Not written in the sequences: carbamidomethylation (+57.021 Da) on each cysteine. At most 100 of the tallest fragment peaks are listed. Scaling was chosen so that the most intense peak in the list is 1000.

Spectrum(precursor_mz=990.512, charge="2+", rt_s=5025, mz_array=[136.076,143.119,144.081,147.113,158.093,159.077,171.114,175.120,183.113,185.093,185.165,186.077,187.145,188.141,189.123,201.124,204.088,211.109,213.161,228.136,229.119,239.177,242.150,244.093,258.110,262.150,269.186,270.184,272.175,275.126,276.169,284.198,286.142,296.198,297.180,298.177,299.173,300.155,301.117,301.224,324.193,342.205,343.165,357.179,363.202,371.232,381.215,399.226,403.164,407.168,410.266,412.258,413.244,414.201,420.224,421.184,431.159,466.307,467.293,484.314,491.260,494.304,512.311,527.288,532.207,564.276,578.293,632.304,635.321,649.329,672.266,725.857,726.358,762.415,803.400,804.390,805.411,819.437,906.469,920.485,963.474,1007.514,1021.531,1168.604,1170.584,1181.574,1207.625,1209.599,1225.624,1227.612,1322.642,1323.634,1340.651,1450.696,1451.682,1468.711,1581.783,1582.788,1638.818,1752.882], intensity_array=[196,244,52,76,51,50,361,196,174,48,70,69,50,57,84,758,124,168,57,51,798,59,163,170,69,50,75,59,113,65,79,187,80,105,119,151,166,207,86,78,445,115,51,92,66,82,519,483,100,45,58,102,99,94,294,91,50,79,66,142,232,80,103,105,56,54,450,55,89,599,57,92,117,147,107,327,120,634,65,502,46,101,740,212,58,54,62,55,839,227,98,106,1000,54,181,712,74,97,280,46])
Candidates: unassigned
Precursor neutral mass: 1979.009 Da

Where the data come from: The study's record names Candidatus Kuenenia stuttgartensis and Candidatus Brocadia sapporoensis. Recorded for this sample: material: enrichment culture biomass. Proteins were proteolysed with trypsin. Instrument: Q Exactive (fragmentation by HCD).